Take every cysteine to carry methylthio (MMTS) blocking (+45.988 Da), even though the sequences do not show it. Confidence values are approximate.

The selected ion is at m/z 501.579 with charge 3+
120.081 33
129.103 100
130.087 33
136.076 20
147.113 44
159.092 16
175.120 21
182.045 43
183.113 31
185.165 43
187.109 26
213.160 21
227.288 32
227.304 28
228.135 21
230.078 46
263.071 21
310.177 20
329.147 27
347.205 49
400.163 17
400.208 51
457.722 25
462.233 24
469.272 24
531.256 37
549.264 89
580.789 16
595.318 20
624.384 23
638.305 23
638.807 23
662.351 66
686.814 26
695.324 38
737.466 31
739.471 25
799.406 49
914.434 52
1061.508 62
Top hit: INDVFDHISDATR
Assignment confidence: almost certain, 99%
Competing matches: -
Mods: none
Bond coverage: 11 of 12
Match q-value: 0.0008
Precursor neutral mass: 1501.715 Da
Stretches of unproven order: A11-T12
What each peak is: 120.081 imm F, 175.120 y1, 228.135 b2, 230.078 int(ND), 329.147 int(NDV), 347.205 y3, 400.163 int(FDH), 400.208 y7++, 457.722 y8++, 462.233 y4, 531.256 y9++, 549.264 y5, 580.789 y10++, 638.305 y11++, 638.807 y11++ isotope, 662.351 y6, 686.814 y12-NH3++, 695.324 y12++, 799.406 y7, 914.434 y8, 1061.508 y9

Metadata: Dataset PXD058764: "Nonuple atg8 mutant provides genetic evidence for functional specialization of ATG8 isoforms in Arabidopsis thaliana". The sample derives from Arabidopsis thaliana. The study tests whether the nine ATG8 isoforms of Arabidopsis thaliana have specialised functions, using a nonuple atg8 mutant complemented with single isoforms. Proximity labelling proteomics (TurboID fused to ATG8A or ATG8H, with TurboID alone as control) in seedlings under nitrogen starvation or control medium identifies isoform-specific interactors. Recorded for this sample: strain: Col-0; material: seedlings, 7-day-old; extract: streptavidin pull-down of biotinylated proteins, on-bead trypsin digest. Enzyme: trypsin. The peptide ions were fragmented by HCD; the mass spectrometer was Orbitrap Exploris 480.